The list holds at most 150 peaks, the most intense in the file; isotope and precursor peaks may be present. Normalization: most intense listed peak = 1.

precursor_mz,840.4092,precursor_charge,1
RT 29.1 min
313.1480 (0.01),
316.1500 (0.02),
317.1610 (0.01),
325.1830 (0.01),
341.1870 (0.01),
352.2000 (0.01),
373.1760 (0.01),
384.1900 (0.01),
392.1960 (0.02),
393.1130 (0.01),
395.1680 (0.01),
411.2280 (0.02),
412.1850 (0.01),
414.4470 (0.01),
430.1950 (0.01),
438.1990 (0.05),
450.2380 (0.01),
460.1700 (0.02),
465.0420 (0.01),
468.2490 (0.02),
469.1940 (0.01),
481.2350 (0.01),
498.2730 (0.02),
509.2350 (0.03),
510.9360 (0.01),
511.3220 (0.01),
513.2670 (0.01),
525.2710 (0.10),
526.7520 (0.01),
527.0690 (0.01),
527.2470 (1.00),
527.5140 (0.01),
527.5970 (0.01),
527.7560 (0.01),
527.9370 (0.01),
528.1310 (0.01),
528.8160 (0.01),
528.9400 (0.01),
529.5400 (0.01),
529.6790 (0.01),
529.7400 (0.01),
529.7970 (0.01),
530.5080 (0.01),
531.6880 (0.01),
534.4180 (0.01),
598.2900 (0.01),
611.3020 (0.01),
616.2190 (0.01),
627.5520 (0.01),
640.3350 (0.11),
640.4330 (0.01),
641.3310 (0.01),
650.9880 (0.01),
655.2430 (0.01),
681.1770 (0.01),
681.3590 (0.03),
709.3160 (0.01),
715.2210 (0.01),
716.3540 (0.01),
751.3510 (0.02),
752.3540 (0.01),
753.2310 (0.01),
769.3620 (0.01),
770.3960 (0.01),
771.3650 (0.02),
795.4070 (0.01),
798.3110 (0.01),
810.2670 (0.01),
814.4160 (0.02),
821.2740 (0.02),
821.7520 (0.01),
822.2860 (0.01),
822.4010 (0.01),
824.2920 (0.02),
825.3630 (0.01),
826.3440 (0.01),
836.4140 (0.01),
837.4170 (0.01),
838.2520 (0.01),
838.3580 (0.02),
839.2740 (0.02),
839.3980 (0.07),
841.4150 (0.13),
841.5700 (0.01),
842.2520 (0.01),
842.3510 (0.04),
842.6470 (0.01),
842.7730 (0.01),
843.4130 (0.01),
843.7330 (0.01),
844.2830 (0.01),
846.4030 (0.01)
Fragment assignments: 316.1500 y3 +PEA, 373.1760 y4 +G, 430.1950 y5 +G, 527.2470 y6 +P, 640.3350 y7 +I, 769.3620 y8 +E, 411.2280 b4, 468.2490 b5 +G, 525.2710 b6 +G, 751.3510 b8 +PE, 412.1850 y5-H2O, 509.2350 y6-H2O, 450.2380 b5-H2O, 822.4010 precursor-H2O, 438.1990 int. PGGPE, 641.3310 y7+i, 752.3540 b8+i
Top hit: AEIPGGPEA, probability 98%
Modifications: none
Formula: C36H57N9O14
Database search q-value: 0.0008
Protein: Neuroendocrine convertase 1 (PCSK1, P29120)

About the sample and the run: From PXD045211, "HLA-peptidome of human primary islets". Sample from Homo sapiens. Experimental condition: material: pancreatic islets; clinical group: non-diabetic donor; treatment: none (untreated); extract: HLA class I-bound peptides (W6/32 immunoprecipitation). The spectra come from peptides that were not subjected to protease digestion. Spectrometer: timsTOF SCP.